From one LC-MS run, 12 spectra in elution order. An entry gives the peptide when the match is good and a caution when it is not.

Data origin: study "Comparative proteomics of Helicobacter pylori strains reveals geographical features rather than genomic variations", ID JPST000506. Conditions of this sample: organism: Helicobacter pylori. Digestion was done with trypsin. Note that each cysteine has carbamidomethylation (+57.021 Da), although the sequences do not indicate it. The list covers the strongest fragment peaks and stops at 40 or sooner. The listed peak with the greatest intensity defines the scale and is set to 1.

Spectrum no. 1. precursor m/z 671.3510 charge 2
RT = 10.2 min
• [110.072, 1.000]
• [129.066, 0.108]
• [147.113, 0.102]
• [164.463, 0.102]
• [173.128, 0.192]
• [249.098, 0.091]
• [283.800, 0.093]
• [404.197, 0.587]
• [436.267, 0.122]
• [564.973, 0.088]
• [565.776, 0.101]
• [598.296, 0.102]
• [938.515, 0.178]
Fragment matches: 147.11 y1 +K; 404.20 y3 +PC; 436.27 b4; 938.52 b8; 598.30 b10²⁺ +PC; 110.07 immonium H
Top hit: KGIHPEYIPCK - strong, 85%
Mods: only the fixed ones
Elemental formula: C61H96N16O16S
Calculated monoisotopic mass: 1340.6911 Da
Share of listed intensity explained: 73%
Bond coverage: 3 of 10
Source protein: Large ribosomal subunit protein bL31 (rpmE, P66185)
Position in protein: 3-13
Residues the ladder does not order: K1-H4, P5-I8, P9-C10

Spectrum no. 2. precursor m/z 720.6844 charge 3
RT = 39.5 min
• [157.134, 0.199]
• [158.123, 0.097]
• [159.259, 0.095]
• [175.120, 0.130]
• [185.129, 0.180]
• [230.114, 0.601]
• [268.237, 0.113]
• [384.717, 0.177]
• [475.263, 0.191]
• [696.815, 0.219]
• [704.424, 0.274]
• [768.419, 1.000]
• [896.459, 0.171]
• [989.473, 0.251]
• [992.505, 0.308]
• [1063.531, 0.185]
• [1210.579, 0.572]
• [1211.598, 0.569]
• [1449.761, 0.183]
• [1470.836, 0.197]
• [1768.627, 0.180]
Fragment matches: 175.12 y1 +R; 768.42 y6; 384.72 y6²⁺; 896.46 y7 +Q; 185.13 b2 +LA; 696.82 b12²⁺; 704.42 y6-CH4SO; 157.13 a2
Top hit: LAFTNEHNHAEQPVM(+15.99)IHR - weak, 60%

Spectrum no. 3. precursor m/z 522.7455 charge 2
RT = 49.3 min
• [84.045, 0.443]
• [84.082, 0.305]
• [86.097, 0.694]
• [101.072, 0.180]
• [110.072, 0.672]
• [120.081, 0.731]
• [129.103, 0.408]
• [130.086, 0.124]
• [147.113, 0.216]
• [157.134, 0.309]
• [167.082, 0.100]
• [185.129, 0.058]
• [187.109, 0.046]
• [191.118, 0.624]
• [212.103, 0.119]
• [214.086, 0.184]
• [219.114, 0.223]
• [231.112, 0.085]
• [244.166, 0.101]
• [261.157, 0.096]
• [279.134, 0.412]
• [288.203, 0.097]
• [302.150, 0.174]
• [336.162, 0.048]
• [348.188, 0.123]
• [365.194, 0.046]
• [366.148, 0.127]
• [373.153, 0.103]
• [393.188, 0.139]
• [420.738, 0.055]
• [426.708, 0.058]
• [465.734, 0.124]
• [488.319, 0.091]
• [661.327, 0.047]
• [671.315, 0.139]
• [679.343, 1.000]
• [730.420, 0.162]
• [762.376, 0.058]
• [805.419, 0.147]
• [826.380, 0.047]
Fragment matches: 147.11 y1 +K; 261.16 y2 +N; 348.19 y3 +S; 679.34 y6 +PSF; 826.38 y7 +M(+15.99); 219.11 b2 +AF; 366.15 b3 +M(+15.99); 129.10 y1-H2O; 130.09 y1-NH3; 661.33 y6-H2O; 762.38 y7-CH4SO; 302.15 b3-CH4SO; 191.12 a2; 84.08 immonium K-NH3; 120.08 immonium F
Top hit: AFM(+15.99)PSFSNK - very strong, 99%
Mods: oxidation on M3
Elemental formula: C47H69N11O14S
Calculated monoisotopic mass: 1043.4746 Da
Share of listed intensity explained: 48%
Bond coverage: 5 of 8
Residues the ladder does not order: A1-F2, P4-F6

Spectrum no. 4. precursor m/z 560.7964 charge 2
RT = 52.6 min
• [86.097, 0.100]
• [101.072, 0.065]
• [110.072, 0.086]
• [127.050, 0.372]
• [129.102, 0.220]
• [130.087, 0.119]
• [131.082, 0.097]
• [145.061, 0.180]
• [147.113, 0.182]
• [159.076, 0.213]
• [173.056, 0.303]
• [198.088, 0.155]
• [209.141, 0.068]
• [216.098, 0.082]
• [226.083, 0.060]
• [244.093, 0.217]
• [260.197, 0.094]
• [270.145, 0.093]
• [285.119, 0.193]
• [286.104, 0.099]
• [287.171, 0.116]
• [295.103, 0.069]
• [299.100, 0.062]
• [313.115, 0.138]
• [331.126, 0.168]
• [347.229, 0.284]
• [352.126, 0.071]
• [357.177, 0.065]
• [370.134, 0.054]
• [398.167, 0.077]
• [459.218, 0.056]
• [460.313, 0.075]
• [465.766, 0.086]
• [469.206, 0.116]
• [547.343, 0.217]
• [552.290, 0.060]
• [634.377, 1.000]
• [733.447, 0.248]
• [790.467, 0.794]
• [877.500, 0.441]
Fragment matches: 147.11 y1 +K; 260.20 y2 +I; 347.23 y3 +S; 460.31 y4 +L; 547.34 y5 +S; 634.38 y6 +S; 733.45 y7 +V; 790.47 y8 +G; 877.50 y9 +S; 173.06 b2 +GD; 244.09 b3 +A; 331.13 b4 +S; 129.10 y1-H2O; 130.09 y1-NH3; 465.77 y10-H2O²⁺; 226.08 b3-H2O; 313.12 b4-H2O; 370.13 b5-H2O; 469.21 b6-H2O; 145.06 a2; 216.10 a3; 131.08 internal AS-CO; 159.08 internal AS; 86.10 immonium L/I
Top hit: GDASGVSSLSIK - very strong, 99%
Mods: none
Elemental formula: C46H81N13O19
Calculated monoisotopic mass: 1119.5772 Da
Share of listed intensity explained: 76%
Bond coverage: 10 of 11
Source protein: Thioredoxin reductase (trxB, P56431)
Position in protein: 207-218
Residues the ladder does not order: G1-D2

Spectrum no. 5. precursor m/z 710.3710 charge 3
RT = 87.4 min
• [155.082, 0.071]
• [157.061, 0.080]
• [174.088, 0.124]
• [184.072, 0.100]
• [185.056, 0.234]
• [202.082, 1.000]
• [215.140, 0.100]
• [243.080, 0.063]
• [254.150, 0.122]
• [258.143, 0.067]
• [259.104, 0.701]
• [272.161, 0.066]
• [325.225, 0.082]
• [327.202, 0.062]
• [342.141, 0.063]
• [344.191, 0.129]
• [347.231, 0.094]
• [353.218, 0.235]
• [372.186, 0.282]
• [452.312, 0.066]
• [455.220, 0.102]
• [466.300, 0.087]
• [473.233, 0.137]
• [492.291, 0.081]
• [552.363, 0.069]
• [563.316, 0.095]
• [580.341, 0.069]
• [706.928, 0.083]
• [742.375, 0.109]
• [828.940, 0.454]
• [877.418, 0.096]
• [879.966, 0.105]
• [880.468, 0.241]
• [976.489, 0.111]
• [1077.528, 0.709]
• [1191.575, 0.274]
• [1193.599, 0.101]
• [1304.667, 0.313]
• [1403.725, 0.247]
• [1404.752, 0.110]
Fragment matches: 347.23 y3 +SIK; 742.38 y6 +HEE; 1077.53 y9 +PHT; 1191.58 y10 +N; 1304.67 y11 +L; 1403.73 y12 +V; 828.94 y15²⁺ +PGV; 202.08 b2 +NS; 259.10 b3 +G; 372.19 b4 +I; 473.23 b5 +T; 184.07 b2-H2O; 185.06 b2-NH3; 455.22 b5-H2O; 174.09 a2; 344.19 a4; 155.08 internal PG; 215.14 internal IT; 254.15 internal PGV; 258.14 internal SGI; 272.16 internal GIT; 327.20 internal VLN; 353.22 internal PGVV; 466.30 internal PGVVL; 580.34 internal PGVVLN
Top hit: NSGITPGVVLNPHTHEESIK - weak, 50%; or NSGITPGVVLNPHTHEESLK - weak, 50%
These differ only by I and L, which have the same mass.

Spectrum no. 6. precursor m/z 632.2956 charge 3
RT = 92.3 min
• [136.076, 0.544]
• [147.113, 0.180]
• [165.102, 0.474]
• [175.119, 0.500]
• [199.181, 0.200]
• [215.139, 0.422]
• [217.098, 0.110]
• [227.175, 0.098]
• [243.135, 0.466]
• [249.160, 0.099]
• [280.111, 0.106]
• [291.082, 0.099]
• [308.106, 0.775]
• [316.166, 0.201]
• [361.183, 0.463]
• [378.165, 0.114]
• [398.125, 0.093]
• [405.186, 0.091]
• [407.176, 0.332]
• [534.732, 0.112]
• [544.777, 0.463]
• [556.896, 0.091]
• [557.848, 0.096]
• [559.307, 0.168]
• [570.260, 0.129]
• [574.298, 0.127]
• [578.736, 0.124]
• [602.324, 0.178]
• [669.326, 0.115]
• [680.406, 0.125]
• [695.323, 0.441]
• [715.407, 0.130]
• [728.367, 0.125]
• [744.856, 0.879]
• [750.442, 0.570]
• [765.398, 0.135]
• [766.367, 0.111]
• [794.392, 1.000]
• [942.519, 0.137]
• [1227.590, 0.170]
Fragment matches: 175.12 y1 +R; 361.18 y3 +AD; 544.78 y9²⁺; 695.32 y12²⁺ +EGD; 744.86 y13²⁺ +V; 794.39 y14²⁺ +V; 308.11 b2 +FC; 407.18 b3 +V; 280.11 a2
Top hit: FCVVEGDLQTNRDADR - strong, 90%
Mods: only the fixed ones
Elemental formula: C77H123N25O29S
Calculated monoisotopic mass: 1893.8639 Da
Share of listed intensity explained: 46%
Bond coverage: 6 of 15
Source protein: Hydrogenase/urease maturation factor HypB (hypB, O25560)
Position in protein: 74-89
Residues the ladder does not order: F1-C2, E5-D7, L8-D13, A14-D15

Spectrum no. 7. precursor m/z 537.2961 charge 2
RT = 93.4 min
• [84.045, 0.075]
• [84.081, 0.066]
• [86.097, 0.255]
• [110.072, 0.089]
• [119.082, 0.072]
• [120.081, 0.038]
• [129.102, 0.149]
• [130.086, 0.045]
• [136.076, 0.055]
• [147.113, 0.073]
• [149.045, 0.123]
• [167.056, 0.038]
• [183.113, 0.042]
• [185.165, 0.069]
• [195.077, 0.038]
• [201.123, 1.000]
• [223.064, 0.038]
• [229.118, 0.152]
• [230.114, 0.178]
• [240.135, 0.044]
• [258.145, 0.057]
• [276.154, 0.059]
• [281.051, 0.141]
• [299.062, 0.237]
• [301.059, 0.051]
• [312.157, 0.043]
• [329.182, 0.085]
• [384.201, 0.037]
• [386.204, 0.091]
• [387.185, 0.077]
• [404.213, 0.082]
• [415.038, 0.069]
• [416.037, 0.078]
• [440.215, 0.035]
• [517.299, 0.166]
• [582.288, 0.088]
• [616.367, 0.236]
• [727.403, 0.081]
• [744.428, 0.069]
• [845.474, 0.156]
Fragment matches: 147.11 y1 +K; 276.15 y2 +E; 404.21 y3 +Q; 517.30 y4 +I; 616.37 y5 +V; 744.43 y6 +Q; 845.47 y7 +T; 229.12 b2 +DI; 129.10 y1-H2O; 130.09 y1-NH3; 258.15 y2-H2O; 386.20 y3-H2O; 387.19 y3-NH3; 727.40 y6-NH3; 312.16 b3-H2O; 440.22 b4-H2O; 201.12 a2; 230.11 internal TQ; 329.18 internal TQV; 84.05 immonium E-H2O; 84.08 immonium K-NH3; 86.10 immonium L/I
Top hit: DITQVIQEK - very strong, 99%
Mods: none
Elemental formula: C46H80N12O17
Calculated monoisotopic mass: 1072.5764 Da
Share of listed intensity explained: 71%
Bond coverage: 7 of 8
Residues the ladder does not order: D1-I2

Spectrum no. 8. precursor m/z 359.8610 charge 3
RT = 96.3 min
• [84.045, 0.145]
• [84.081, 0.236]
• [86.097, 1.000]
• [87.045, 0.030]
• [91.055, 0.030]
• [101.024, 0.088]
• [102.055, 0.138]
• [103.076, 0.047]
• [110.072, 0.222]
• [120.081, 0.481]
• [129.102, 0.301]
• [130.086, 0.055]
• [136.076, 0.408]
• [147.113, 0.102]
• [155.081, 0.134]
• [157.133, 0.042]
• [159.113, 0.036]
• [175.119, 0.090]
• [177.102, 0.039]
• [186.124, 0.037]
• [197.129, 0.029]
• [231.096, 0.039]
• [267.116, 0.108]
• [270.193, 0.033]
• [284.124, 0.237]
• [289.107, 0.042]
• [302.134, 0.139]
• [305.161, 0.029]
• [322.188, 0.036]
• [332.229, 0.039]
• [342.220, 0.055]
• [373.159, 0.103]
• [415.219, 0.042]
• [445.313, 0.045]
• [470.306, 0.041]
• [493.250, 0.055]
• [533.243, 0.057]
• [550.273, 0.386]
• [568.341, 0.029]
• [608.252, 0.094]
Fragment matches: 175.12 y1 +R; 322.19 y2 +F; 493.25 y4 +GN; 550.27 y5 +G; 302.13 b3 +ATE; 415.22 b4 +I; 305.16 y2-NH3; 533.24 y5-NH3; 155.08 b2-H2O; 284.12 b3-H2O; 231.10 internal TE; 84.05 immonium E-H2O; 86.10 immonium L/I; 102.06 immonium E; 120.08 immonium F
Top hit: ATEILGGNFR - very strong, 99%
Mods: none
Elemental formula: C47H76N14O15
Calculated monoisotopic mass: 1076.5615 Da
Share of listed intensity explained: 57%
Bond coverage: 6 of 9
Source protein: Fumarate hydratase class II (fumC, O25883)
Position in protein: 113-122
Residues the ladder does not order: A1-E3, G7-N8

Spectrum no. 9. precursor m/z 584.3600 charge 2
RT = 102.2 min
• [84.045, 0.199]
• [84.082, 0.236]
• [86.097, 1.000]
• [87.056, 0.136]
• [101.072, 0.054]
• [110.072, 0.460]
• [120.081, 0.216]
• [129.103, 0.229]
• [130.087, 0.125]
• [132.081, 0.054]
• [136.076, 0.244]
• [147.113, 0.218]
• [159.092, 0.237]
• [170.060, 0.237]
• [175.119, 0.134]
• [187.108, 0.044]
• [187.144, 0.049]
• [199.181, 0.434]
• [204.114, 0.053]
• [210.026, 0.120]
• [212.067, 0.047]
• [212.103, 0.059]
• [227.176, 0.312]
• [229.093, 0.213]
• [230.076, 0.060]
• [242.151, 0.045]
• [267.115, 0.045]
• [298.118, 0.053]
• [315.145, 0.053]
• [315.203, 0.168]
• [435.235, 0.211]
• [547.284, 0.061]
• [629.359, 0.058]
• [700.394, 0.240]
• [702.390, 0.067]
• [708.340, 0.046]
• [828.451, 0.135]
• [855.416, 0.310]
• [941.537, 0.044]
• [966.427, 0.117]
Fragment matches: 147.11 y1 +K; 315.20 y3 +PA; 629.36 y6 +SNL; 700.39 y7 +A; 828.45 y8 +Q; 941.54 y9 +I; 227.18 b2 +LL; 129.10 y1-H2O; 130.09 y1-NH3; 199.18 a2; 242.15 internal IQ; 84.05 immonium Q-NH3; 84.08 immonium K-NH3; 86.10 immonium L/I; 87.06 immonium N; 101.07 immonium Q
Top hit: LLIQASNLPAK - weak, 55%; or LLLQASNLPAK - weak, 40%
These differ only by I and L, which have the same mass.

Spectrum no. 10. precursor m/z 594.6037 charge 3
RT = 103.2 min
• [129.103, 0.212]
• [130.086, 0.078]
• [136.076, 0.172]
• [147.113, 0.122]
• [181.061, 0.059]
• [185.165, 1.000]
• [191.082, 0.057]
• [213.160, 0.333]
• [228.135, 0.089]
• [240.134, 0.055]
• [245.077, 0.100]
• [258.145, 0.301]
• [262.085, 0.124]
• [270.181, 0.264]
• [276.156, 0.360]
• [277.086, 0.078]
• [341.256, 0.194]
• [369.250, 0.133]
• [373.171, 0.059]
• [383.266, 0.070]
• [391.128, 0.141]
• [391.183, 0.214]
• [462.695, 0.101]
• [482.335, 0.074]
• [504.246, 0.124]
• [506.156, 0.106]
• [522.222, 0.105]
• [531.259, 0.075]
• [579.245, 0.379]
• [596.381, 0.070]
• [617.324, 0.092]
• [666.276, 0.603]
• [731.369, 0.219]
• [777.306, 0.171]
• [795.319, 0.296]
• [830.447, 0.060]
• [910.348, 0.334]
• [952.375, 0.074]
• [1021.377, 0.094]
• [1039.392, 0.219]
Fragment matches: 147.11 y1 +K; 276.16 y2 +E; 391.18 y3 +D; 522.22 y4 +M; 579.25 y5 +G; 666.28 y6 +S; 795.32 y7 +E; 910.35 y8 +D; 1039.39 y9 +E; 213.16 b2 +LV; 270.18 b3 +G; 369.25 b4 +V; 482.34 b5 +L; 596.38 b6 +N; 129.10 y1-H2O; 130.09 y1-NH3; 258.15 y2-H2O; 373.17 y3-H2O; 777.31 y7-H2O; 1021.38 y9-H2O; 185.17 a2; 341.26 a4; 228.14 internal LN; 245.08 internal ED; 262.09 internal NM(+15.99); 277.09 internal M(+15.99)E; 391.13 internal NM(+15.99)E; 506.16 internal NM(+15.99)ED
Top hit: LVGVLNM(+15.99)EDESGMDEK - very strong, 99%
Mods: oxidation on M7
Elemental formula: C72H120N18O30S2
Calculated monoisotopic mass: 1780.7859 Da
Share of listed intensity explained: 84%
Bond coverage: 14 of 15
Source protein: Inorganic pyrophosphatase (ppa, P56153)
Position in protein: 88-103
Residues the ladder does not order: L1-V2

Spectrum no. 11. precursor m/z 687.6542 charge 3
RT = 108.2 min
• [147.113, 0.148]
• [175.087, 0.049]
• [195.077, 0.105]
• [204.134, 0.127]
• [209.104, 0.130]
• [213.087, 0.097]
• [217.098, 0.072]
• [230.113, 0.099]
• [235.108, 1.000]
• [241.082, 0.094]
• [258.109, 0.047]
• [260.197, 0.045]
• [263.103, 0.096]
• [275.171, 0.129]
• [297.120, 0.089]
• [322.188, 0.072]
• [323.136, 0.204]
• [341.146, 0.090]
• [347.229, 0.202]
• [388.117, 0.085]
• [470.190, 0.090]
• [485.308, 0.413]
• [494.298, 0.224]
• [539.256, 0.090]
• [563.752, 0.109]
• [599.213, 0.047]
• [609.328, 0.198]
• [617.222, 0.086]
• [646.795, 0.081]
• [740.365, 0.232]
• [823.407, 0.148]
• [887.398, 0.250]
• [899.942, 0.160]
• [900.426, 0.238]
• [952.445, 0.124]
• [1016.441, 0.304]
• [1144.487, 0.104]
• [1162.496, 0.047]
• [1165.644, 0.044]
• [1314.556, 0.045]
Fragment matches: 147.11 y1 +K; 204.13 y2 +G; 275.17 y3 +A; 485.31 y5 +PL; 263.10 b2 +DF; 235.11 a2
Top hit: DFSNTHVM(+15.99)VDYNHPLAGK - strong, 90%
Mods: oxidation on M8
Elemental formula: C90H133N25O29S
Calculated monoisotopic mass: 2059.9422 Da
Share of listed intensity explained: 32%
Bond coverage: 5 of 17
Source protein: FKBP-type peptidyl-prolyl cis-trans isomerase SlyD (slyD, Q9ZK89)
Position in protein: 116-133
Residues the ladder does not order: D1-F2, S3-H13, P14-L15
Likely co-fragmented peptide: ETQEM(+15.99)MDFSIK, charge 2, m/z 687.80; its peaks: 260.20 y2; 347.23 y3; 494.30 y4; 609.33 y5; 740.37 y6; 887.40 y7; 1016.44 y8

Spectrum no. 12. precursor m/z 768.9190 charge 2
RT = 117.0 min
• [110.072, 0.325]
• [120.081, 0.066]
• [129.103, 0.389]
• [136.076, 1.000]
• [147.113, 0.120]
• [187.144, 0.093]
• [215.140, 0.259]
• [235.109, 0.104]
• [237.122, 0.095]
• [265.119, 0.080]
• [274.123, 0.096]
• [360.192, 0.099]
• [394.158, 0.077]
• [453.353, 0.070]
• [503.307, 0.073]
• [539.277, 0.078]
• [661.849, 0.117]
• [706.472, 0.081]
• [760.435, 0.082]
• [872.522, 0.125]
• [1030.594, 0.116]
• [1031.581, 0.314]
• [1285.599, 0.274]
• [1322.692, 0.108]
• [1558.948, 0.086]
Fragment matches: 147.11 y1 +K; 872.52 y7; 1030.59 y9 +SA; 1322.69 y11 +YE; 661.85 y11²⁺; 215.14 b2 +LT; 129.10 y1-H2O; 360.19 b3-H2O; 187.14 a2; 237.12 internal TY-CO; 265.12 internal TY; 394.16 internal TYE; 136.08 immonium Y
Top hit: LTYESALQQDLKK - strong, 90%
Mods: none
Elemental formula: C68H113N17O23
Calculated monoisotopic mass: 1535.8195 Da
Share of listed intensity explained: 62%
Bond coverage: 4 of 12
Source protein: Urease accessory protein UreF (ureF, Q09065)
Position in protein: 91-103
Residues the ladder does not order: L1-T2, Y3-E4, S5-A6, L7-K12